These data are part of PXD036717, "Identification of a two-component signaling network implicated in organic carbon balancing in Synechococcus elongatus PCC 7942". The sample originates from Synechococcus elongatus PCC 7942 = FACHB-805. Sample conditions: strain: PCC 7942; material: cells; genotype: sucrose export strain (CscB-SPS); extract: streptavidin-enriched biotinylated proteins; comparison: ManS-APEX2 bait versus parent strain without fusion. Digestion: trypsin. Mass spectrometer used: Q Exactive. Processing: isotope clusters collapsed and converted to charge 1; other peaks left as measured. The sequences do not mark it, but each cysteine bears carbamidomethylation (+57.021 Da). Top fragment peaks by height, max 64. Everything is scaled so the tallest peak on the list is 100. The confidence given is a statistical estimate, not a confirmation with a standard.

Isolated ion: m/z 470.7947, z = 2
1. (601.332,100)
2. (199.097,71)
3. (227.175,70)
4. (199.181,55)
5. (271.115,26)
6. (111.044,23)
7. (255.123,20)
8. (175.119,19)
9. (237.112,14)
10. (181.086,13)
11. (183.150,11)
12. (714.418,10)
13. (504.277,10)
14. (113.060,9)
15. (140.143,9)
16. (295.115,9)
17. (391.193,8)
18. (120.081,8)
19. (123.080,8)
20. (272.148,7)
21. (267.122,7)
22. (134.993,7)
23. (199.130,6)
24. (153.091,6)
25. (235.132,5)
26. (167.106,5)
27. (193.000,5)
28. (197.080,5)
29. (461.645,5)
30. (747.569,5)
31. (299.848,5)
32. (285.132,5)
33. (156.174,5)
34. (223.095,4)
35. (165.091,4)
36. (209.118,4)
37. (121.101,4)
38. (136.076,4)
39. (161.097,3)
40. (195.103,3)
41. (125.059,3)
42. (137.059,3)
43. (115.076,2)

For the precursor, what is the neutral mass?
It comes to 939.575 Da, via (m/z − 1.00728) × 2.

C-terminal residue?
It is arginine (R).

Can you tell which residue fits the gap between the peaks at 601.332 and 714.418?
Subtraction gives 113.086, which matches the residue mass of leucine or isoleucine (L/I) (113.084).

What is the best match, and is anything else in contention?
1. ILIPISQ(deam)R 98%

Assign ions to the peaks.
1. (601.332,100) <y5>
2. (199.097,71) <?>
3. (227.175,70) <b2>
4. (199.181,55) <a2>
5. (271.115,26) <?>
6. (111.044,23) <?>
7. (255.123,20) <?>
8. (175.119,19) <y1>
9. (237.112,14) <?>
10. (181.086,13) <?>
11. (183.150,11) <?>
12. (714.418,10) <y6>
13. (504.277,10) <y4>
14. (113.060,9) <?>
15. (140.143,9) <?>
16. (295.115,9) <?>
17. (391.193,8) <y3>
18. (120.081,8) <?>
19. (123.080,8) <?>
20. (272.148,7) <?>
21. (267.122,7) <?>
22. (134.993,7) <?>
23. (199.130,6) <?>
24. (153.091,6) <?>
25. (235.132,5) <?>
26. (167.106,5) <?>
27. (193.000,5) <?>
28. (197.080,5) <?>
29. (461.645,5) <?>
30. (747.569,5) <?>
31. (299.848,5) <?>
32. (285.132,5) <?>
33. (156.174,5) <?>
34. (223.095,4) <?>
35. (165.091,4) <?>
36. (209.118,4) <?>
37. (121.101,4) <?>
38. (136.076,4) <?>
39. (161.097,3) <?>
40. (195.103,3) <?>
41. (125.059,3) <?>
42. (137.059,3) <?>
43. (115.076,2) <?>

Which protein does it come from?
DNA-directed RNA polymerase subunit beta' (rpoC2, Q31N15), residues 238 to 245 (not unique: other genes encoding it, 1).

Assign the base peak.
Peak m/z 601.332 -> y5: the last 5 residues (PISQR), charge 1+.

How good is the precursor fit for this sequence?
The m/z calculates to 470.7949, so the error is -0.5 ppm.